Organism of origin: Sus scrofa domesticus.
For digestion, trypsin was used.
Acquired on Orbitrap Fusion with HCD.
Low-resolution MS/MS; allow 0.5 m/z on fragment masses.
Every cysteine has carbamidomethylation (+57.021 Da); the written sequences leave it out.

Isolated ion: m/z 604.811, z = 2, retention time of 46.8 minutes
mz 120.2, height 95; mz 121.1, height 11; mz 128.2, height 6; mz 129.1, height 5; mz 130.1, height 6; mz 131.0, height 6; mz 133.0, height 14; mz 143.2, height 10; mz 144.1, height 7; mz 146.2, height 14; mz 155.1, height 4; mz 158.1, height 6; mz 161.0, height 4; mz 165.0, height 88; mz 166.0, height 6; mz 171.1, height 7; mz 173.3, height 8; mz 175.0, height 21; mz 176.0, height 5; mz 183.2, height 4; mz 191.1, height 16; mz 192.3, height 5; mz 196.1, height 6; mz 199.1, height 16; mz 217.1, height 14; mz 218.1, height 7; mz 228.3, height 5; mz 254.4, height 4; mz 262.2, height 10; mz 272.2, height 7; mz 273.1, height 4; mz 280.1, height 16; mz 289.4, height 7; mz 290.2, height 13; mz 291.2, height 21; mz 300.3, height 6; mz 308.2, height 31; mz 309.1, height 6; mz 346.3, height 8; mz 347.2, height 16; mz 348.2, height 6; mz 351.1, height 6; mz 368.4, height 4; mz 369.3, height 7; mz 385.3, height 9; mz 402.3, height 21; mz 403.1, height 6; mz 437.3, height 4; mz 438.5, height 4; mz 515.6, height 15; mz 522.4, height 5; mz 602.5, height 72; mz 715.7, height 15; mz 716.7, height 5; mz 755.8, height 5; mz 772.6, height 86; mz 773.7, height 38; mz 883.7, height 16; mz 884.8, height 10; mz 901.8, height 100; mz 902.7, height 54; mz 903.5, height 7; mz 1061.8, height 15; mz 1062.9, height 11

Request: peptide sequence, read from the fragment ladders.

With a charge of 2+, the precursor at m/z 604.811 amounts to 1207.607 Da as a neutral molecule.

y series, reading in from the C-terminus, initial value water plus a proton (19.018):
y2 289.4: +270.4 = possibly N + R (order not shown)
y3 402.3: +112.9 = L/I
y4 515.6: +113.3 = L/I
y5 602.5: +86.9 = S
y6 715.7: +113.2 = L/I
y7 772.6: +56.9 = G
y8 901.8: +129.2 = E
y9 1061.8: +160.0 = C(+57.02)
Delta mass, final y ion to intact peptide (MH+): 146.8 = F

b ions: N-terminus first, starting mass one proton (1.007):
b2 308.2: +307.2 = possibly C(+57.02) + F, or C(+57.02) + M(+15.99) (order not shown)
b3 437.3: +129.1 = E

Partial sequence: FCEGLSLL<gap 270.4>. Read L as L or I.

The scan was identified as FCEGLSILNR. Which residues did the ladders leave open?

Gap 270.4 -> NR (270.144)
The peptide's calculated mass is 1207.602 Da.

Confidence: very high, 99%
Labelled peaks: y2 +NR = 289.4; y3 +L = 402.3; y4 +I = 515.6; y5 +S = 602.5; y6 +L = 715.7; y7 +G = 772.6; y8 +E = 901.8; y9 +C = 1061.8; b2 +FC = 308.2; b3 +E = 437.3; y3-NH3 = 385.3; y8-H2O = 883.7; b2-H2O = 290.2; a2 = 280.1; y6 13C = 716.7; y7 13C = 773.7; y8-H2O 13C = 884.8; y8 13C = 902.7; y9 13C = 1062.9